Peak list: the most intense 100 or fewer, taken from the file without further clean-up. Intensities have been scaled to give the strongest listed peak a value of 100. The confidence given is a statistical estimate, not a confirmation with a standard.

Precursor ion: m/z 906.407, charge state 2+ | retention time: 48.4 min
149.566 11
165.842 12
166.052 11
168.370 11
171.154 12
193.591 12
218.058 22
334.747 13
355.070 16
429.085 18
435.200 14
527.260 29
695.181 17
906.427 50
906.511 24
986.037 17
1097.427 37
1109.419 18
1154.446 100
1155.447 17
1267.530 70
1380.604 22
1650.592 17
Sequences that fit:
- GC[Carbamidomethyl]ITIIGGGD[Carbamidomethyl]TATC[Carbamidomethyl]C[Carbamidomethyl]AK: 25%
- GC[Carbamidomethyl]ITIIGGGDTATC[Carbamidomethyl]C[Carbamidomethyl]AK[Carbamidomethyl]: 10%
The doubt is over which residue is modified.
Peak identities for the first candidate:
218.058 → b2
527.260 → b5-H2O
1097.427 → y10
1154.446 → y11
1155.447 → y11 isotope
1267.530 → y12
1380.604 → y13

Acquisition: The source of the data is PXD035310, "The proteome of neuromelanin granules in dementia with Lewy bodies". Sample species: Homo sapiens. Protein digestion was performed with trypsin. Acquired on Orbitrap Fusion Lumos with HCD.